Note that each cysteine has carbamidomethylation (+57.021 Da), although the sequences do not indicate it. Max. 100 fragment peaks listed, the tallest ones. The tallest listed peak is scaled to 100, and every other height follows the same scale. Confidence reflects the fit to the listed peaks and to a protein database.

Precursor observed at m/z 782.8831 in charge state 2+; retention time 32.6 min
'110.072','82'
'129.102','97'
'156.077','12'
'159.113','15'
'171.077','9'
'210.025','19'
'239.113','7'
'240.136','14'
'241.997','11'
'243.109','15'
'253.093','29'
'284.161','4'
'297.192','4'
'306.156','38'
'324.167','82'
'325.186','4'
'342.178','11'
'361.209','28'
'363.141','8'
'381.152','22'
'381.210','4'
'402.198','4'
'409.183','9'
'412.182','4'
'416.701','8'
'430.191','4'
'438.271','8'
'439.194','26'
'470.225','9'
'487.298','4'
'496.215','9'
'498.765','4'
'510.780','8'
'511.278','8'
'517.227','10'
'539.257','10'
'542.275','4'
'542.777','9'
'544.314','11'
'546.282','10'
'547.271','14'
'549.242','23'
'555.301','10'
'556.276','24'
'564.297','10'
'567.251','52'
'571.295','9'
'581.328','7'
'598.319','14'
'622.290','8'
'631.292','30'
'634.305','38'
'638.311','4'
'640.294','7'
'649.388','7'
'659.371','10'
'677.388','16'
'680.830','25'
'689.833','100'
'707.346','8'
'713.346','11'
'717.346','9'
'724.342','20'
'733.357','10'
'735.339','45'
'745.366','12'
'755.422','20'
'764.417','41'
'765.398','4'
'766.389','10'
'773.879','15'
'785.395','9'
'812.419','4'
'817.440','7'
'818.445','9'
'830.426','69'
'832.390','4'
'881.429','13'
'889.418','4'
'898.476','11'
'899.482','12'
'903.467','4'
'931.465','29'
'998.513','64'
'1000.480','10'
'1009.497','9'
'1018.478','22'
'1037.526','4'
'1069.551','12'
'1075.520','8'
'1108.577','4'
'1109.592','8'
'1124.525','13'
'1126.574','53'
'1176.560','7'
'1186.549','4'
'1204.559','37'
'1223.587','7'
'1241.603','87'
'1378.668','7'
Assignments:
ion	m/z
y3 +KDV	361.209
y5 +GE	547.271
y6 +S	634.305
y8 +PV	830.426
y10 +PA	998.513
y11 +A	1069.551
y12 +G	1126.574
y13 +N(deam)	1241.603
y14 +H	1378.668
y14 2+	689.833
b3 +SVH	324.167
b4 +N(deam)	439.194
b5 +G	496.215
b6 +A	567.251
b8 +PA	735.339
b9 +P	832.390
b9 2+	416.701
b10 +V	931.465
b12 +SG	1075.520
b13 +E	1204.559
b15 2+ +KD	724.342
y8-H2O	812.419
y13-H2O	1223.587
y14-H2O 2+	680.830
b3-H2O	306.156
b6-H2O	549.242
b11-H2O	1000.480
b13-H2O	1186.549
a2	159.113
a6	539.257
a8	707.346
a10	903.467
a13	1176.560
precursor-H2O 2+	773.879
int(APA)	240.136
int(HN(deam))	253.093
int(PVS)	284.161
int(HN(deam)GA)	381.152
int(SGEK)	402.198
int(VHN(deam)G)	409.183
int(GEKD)	430.191
int(PVSGE)	470.225
int(PVSGEK)	598.319
immonium H	110.072
Assignment: SVHN(deam)GAPAPVSGEKDV
Confidence: 99%
Modifications: deamidation on N4
Theoretical neutral mass: 1563.7529 Da
Bonds covered: 12 of 15
Protein match: Collagen alpha-3(VI) chain (COL6A3, P12111)
Observed mass: 1563.752 Da
Stretches of unproven order: S1-V2, P7-A8, K14-D15

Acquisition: Species of origin: Homo sapiens. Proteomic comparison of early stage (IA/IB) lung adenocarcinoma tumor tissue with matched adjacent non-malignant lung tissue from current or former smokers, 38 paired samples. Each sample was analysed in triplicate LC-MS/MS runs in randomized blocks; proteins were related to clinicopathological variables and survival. Sample conditions: material: lung tissue; clinical group: lung adenocarcinoma tumor; method: nanoLC-MS/MS, Q Exactive Plus, data-dependent, label-free. Peptides were fragmented with HCD.